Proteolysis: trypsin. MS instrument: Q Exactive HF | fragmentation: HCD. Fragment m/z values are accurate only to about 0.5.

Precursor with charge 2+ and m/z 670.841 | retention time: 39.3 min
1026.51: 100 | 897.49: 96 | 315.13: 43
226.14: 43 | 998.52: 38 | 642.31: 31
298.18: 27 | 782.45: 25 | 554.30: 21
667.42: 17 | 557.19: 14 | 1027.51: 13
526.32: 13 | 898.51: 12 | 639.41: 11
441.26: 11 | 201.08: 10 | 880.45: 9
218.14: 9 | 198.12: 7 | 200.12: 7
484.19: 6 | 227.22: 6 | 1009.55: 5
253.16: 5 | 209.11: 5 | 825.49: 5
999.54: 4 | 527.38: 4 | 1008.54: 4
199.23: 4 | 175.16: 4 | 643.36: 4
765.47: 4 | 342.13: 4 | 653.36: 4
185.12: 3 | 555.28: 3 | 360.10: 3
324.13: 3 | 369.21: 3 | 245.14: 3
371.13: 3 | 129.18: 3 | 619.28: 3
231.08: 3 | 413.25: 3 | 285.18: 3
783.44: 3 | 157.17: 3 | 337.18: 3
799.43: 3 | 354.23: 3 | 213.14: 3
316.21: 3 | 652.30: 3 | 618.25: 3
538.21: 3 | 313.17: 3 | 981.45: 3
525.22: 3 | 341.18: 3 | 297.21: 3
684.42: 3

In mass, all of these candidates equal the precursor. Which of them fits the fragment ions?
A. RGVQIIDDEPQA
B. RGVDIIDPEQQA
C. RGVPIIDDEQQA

A.

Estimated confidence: secure
Fragment matches:
m/z 129.18: a1
m/z 200.12: y2-H2O
m/z 201.08: y2-NH3
m/z 218.14: y2
m/z 285.18: a3
m/z 297.21: y3-H2O
m/z 298.18: y3-NH3
m/z 313.17: b3
m/z 315.13: y3
m/z 413.25: a4
m/z 441.26: b4
m/z 526.32: a5
m/z 554.30: b5
m/z 555.28: b5 isotope
m/z 639.41: a6
m/z 667.42: b6
m/z 765.47: b7-NH3
m/z 782.45: b7
m/z 783.44: b7 isotope
m/z 880.45: b8-NH3
m/z 897.49: b8
m/z 898.51: b8 isotope
m/z 998.52: a9
m/z 1008.54: b9-H2O
m/z 1009.55: b9-NH3
m/z 1026.51: b9
m/z 1027.51: b9 isotope